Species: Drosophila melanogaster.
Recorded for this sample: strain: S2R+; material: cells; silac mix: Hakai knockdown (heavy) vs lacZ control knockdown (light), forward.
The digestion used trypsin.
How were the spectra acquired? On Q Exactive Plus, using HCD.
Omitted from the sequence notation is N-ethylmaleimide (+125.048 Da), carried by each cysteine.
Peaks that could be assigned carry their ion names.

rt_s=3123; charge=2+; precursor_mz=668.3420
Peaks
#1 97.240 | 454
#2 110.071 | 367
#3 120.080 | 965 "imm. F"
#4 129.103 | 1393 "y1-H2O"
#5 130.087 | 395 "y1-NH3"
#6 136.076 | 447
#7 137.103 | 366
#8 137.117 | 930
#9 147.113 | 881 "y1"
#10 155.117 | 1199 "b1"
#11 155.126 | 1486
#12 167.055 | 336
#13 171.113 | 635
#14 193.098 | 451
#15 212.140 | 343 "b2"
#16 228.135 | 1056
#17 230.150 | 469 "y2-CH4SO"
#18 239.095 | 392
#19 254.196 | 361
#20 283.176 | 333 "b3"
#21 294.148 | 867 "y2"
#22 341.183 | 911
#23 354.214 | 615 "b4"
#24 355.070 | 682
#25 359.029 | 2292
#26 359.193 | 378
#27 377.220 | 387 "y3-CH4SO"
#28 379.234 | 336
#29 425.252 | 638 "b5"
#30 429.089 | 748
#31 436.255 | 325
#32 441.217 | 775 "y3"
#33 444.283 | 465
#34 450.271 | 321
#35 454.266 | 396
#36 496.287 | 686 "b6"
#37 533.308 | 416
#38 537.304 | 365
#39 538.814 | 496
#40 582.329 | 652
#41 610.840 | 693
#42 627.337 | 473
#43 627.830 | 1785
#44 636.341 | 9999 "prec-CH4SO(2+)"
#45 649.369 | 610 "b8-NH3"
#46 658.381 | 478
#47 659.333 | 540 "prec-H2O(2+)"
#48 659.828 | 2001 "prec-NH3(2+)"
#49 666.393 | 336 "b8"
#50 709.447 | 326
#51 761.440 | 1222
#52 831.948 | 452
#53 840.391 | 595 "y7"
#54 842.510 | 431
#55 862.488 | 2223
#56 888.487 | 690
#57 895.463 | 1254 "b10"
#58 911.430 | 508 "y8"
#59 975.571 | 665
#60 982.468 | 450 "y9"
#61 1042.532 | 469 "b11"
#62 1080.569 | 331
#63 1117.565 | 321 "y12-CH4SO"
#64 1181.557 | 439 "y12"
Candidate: [+26.0157]-KGAAAAGLNDFM[+15.9949]K
How sure: 90%
PTMs: an acetaldehyde adduct on the N-terminus and oxidation on M12; Calculated monoisotopic mass: 1334.6653 Da; Mass error: +3.1 ppm; Bond coverage: 10 of 12; Precursor neutral mass: 1334.669 Da; Order not shown by the fragments: G7-L8, N9-D10